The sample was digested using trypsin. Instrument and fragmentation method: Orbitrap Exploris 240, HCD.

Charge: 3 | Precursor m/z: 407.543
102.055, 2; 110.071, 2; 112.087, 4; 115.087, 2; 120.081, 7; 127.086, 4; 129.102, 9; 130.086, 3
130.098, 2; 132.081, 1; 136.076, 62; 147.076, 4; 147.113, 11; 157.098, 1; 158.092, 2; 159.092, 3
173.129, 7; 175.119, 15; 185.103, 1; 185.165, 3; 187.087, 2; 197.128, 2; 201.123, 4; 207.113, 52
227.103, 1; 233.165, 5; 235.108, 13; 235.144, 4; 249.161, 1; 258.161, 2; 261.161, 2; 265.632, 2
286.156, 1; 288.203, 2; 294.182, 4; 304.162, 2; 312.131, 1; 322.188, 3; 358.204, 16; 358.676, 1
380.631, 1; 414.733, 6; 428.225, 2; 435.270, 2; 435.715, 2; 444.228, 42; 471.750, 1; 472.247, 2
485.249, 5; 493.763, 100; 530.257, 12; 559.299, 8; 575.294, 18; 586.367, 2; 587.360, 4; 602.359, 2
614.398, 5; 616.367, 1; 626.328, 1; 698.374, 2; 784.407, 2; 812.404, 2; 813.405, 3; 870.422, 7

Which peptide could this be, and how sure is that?
AYVGDRPTWR
Reliability: almost certain
Other candidates: none

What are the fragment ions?
| m/z | ion |
|---|---|
| 175.119 | y1 +R |
| 559.299 | y4 +PTW |
| 358.204 | y5++ +R |
| 444.228 | y7++ +GD |
| 493.763 | y8++ +V |
| 575.294 | y9++ +Y |
| 235.108 | b2 +AY |
| 158.092 | y1-NH3 |
| 698.374 | y5-NH3 |
| 813.405 | y6-NH3 |
| 870.422 | y7-NH3 |
| 435.715 | y7-NH3++ |
| 485.249 | y8-NH3++ |
| 207.113 | a2 |
| 129.102 | int(VG-CO) |
| 157.098 | int(VG) |
| 428.225 | int(VGDR) |
| 112.087 | imm(R-NH3) |
| 136.076 | imm(Y) |
| 159.092 | imm(W) |

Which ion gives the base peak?
The peak at m/z 493.763 is the ion y8++, which here means the last 8 residues (VGDRPTWR), charge 2+.

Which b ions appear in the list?
b2.

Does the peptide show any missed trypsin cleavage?
No, none.

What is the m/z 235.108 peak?
m/z 235.108 is due to b2, that is, the first 2 residues (AY), charge 1+.